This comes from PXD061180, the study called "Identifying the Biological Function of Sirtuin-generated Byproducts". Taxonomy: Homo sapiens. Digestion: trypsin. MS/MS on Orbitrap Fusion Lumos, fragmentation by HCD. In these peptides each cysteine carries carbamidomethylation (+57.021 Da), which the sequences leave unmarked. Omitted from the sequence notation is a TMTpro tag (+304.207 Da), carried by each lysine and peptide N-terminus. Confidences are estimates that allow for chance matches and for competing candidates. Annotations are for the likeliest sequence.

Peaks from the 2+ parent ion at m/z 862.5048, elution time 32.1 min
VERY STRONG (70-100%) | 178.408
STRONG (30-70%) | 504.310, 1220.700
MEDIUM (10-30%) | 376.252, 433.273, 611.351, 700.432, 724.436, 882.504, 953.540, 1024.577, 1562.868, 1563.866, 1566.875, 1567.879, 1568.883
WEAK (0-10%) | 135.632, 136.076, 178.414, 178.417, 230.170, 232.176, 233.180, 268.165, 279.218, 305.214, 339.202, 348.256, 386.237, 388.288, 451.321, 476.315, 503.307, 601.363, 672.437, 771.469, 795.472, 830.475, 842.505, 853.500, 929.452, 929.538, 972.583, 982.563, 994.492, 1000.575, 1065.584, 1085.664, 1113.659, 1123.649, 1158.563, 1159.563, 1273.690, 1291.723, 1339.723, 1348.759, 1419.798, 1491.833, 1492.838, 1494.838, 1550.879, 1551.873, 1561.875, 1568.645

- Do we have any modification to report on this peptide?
  None.

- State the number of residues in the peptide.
  Residues: 12.

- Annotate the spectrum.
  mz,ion
451.321,y(1) +K
611.351,y(2) +C
724.436,y(3) +L
795.472,y(4) +A
882.504,y(5) +S
953.540,y(6) +A
1024.577,y(7) +A
1123.649,y(8) +V
1220.700,y(9) +P
1348.759,y(11) +GA
376.252,b(1) +A
433.273,b(2) +G
504.310,b(3) +A
601.363,b(4) +P
700.432,b(5) +V
771.469,b(6) +A
842.505,b(7) +A
929.538,b(8) +S
1000.575,b(9) +A
1113.659,b(10) +L
1273.690,b(11) +C
982.563,b(9)-H2O
348.256,a(1)
476.315,a(3)
672.437,a(5)
972.583,a(9)
1085.664,a(10)
853.500,precursor-H2O 2+
268.165,APV internal
339.202,APVA internal
305.214,cleaved tag

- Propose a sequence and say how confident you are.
  1. AGAPVAASALCK | 99%

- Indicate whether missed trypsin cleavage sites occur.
  No missed cleavages.

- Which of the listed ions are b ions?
  b1, b2, b3, b4, b5, b6, b7, b8, b9, b10 and b11.